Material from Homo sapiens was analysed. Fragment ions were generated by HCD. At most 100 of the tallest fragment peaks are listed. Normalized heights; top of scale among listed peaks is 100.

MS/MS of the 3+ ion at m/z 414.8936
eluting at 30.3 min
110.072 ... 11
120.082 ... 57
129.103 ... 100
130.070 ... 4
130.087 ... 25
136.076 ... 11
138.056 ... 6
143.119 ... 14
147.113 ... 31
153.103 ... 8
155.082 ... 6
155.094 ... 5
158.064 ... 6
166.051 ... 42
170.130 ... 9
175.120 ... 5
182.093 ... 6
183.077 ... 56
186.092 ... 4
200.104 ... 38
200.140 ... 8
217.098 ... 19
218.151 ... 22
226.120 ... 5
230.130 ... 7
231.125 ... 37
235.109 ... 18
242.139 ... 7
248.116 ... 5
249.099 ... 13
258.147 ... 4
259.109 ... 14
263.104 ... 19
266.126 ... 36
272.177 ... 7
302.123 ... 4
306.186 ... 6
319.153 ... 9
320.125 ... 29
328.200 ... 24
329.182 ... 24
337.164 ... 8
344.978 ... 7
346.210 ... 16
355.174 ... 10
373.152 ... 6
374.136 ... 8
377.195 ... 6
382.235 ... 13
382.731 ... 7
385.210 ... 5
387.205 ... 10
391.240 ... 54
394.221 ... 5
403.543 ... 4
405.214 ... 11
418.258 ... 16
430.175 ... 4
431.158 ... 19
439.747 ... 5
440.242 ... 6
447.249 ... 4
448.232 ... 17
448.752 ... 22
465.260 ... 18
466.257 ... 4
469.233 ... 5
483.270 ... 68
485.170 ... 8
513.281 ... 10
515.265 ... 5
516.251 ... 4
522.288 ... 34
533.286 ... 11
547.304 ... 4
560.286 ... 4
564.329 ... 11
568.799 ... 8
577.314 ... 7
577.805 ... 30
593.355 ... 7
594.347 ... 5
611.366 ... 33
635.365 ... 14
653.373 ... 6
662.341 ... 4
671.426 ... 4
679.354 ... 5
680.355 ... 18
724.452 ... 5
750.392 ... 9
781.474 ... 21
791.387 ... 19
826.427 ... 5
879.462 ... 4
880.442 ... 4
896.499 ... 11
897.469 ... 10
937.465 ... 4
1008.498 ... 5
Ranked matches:
* AQFDGLKHQAK (prob. 0.99)
Mods: none
Calculated mass: 1241.6517 Da
Error: +5.9 ppm
Share of listed intensity explained: 61%
Bond coverage: 9 of 10
From protein: Protein-arginine deiminase type-1 (PADI1, Q9ULC6)
Location: 514-524
Protein's organism: Homo sapiens
Residues whose order the peaks leave open: A1-Q2
Ions assigned:
110.072 H immonium
120.082 F immonium
129.103 y1-H2O
130.087 y1-NH3
147.113 y1
182.093 b2-H2O
183.077 b2-NH3
200.104 b2
200.140 y2-H2O
218.151 y2
235.109 internal-FD-CO
242.139 y4++
263.104 internal-FD
266.126 internal-HQ
306.186 y5++
320.125 internal-FDG
328.200 y3-H2O
329.182 y3-NH3
337.164 internal-HQA
346.210 y3
391.240 y7++
394.221 internal-KHQ
439.747 y8-H2O++
440.242 y8-NH3++
448.752 y8++
465.260 y4-H2O
483.270 y4
513.281 y9-H2O++
522.288 y9++
577.314 y10-H2O++
577.805 y10-NH3++
611.366 y5
724.452 y6
781.474 y7
880.442 b8-NH3
896.499 y8
897.469 b8
1008.498 b9-NH3